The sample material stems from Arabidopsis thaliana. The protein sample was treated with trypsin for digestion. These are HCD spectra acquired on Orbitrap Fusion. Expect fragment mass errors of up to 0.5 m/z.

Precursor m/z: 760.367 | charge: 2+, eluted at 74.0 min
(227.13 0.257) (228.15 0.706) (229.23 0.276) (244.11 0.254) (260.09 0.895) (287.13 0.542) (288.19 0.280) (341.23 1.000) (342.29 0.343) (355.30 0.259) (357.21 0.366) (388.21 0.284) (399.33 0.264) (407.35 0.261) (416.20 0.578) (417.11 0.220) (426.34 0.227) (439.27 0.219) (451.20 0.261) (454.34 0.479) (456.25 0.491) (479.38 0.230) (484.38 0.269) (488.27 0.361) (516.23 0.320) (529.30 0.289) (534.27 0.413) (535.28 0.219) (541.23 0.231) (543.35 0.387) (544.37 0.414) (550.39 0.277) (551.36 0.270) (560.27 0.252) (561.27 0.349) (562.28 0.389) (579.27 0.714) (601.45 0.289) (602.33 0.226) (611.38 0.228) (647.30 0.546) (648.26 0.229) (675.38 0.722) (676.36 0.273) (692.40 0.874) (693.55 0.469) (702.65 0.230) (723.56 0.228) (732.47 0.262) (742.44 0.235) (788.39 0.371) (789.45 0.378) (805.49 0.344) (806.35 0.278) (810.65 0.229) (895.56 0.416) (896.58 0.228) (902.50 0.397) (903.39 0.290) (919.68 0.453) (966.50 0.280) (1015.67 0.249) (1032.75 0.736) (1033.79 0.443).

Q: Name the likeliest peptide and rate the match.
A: DGNEYLINLIDSPG (99%)

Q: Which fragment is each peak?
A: {"y3": 260.09, "b3": 287.13, "a4": 388.21, "b4": 416.20, "b4 13C": 417.11, "y5": 488.27, "b5-H2O": 561.27, "b5-NH3": 562.28, "b5": 579.27, "y6": 601.45, "b6": 692.40, "b6 13C": 693.55, "b7": 805.49}

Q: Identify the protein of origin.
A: Elongation factor 2 (LOS1, Q9ASR1), residues 94 to 107 (not unique: other genes encoding it, 5).

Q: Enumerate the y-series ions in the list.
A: y3, y5 and y6.

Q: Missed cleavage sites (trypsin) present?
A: None were missed.

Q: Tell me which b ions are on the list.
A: b3, b4, b5, b6 and b7.